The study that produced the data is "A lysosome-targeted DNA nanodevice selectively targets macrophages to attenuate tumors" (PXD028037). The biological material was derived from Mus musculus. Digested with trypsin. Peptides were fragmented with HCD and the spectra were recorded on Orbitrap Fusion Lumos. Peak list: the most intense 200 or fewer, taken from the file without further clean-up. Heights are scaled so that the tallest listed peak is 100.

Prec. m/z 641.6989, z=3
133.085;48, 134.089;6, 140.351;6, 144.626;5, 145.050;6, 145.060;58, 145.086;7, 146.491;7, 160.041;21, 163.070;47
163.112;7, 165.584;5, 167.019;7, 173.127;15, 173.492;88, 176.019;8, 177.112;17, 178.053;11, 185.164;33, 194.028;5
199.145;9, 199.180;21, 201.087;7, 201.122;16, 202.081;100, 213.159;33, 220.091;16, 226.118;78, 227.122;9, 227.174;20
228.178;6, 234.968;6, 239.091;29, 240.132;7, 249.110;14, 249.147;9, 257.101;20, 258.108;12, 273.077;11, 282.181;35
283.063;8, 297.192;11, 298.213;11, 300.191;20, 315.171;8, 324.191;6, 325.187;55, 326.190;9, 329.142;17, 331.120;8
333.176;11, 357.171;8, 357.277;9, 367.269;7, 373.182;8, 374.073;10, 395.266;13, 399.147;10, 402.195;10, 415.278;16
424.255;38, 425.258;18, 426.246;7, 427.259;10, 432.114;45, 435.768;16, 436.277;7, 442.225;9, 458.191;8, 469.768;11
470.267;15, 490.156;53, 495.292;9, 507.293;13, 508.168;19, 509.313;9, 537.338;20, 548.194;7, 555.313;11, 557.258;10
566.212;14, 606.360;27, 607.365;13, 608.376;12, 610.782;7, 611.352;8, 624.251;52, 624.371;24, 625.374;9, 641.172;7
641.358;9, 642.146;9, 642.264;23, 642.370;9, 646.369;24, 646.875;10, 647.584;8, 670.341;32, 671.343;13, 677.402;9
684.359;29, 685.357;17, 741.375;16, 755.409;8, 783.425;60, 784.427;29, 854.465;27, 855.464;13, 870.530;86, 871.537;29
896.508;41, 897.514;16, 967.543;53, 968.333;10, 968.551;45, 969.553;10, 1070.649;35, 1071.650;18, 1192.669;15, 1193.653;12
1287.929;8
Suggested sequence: LLAEQEVLAPQVVLSLGGS
How sure: firm
Formula: C86H147N21O28; Monoisotopic mass: 1922.0724 Da; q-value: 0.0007; Protein: Lysosomal alpha-mannosidase (Man2b1, O09159); Position in protein: 859-877; Taxon: Mus musculus; Measured neutral mass: 1922.075 Da; Specificity: one end was not made by the enzyme
Annotation:
y2: 163.070
y3: 220.091
y4: 333.176
b2: 227.174
b3: 298.213
b4: 427.259
b5: 555.313
b6: 684.359
b7: 783.425
b8: 896.508
b9: 967.543
b11: 1192.669
y2-H2O: 145.060
y3-H2O: 202.081
y4-H2O: 315.171
y5-H2O: 402.195
a2: 199.180
int LAP: 282.181
int VLS: 300.191
int PQV: 325.187
int PQVV: 424.255
int AEQE: 458.191
int PQVVL: 537.338
int PQVVLS: 624.371
b2+i: 228.178
int PQV+i: 326.190
int PQVV+i: 425.258
int PQVVLS+i: 625.374
b6+i: 685.357
b7+i: 784.427
b8+i: 897.514
b9+i: 968.551
b9+2i: 969.553